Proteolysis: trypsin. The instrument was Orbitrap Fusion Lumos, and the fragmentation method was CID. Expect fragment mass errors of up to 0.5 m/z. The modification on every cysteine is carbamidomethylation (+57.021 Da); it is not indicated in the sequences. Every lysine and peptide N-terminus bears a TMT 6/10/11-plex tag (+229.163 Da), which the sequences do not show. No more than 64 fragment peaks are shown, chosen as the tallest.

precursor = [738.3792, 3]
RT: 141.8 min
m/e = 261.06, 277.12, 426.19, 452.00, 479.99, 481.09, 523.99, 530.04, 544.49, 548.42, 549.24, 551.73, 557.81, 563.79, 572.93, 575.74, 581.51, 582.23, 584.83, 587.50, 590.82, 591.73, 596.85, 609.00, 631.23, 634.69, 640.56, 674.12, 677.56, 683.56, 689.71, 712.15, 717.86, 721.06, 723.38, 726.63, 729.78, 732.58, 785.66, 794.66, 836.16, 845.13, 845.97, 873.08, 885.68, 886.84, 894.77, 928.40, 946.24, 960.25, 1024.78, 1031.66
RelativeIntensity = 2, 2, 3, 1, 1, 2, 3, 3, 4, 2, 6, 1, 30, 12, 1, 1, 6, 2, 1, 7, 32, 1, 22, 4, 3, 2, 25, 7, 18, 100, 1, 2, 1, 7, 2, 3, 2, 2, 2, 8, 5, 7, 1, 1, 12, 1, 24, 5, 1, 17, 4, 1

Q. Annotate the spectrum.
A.
426.19  y3
928.40  y14 2+
544.49  b6 2+
609.00  b7 2+
677.56  b8 2+
721.06  b9 2+
794.66  b10 2+
845.13  b11 2+
894.77  b12 2+
596.85  b12 3+
960.25  b13 2+
640.56  b13 3+
1024.78  b14 2+
683.56  b14 3+
557.81  b11-H2O 3+
563.79  y9 2+ or b11 3+

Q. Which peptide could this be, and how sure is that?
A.
* QSGVKEEHSFTVMEF [0.99]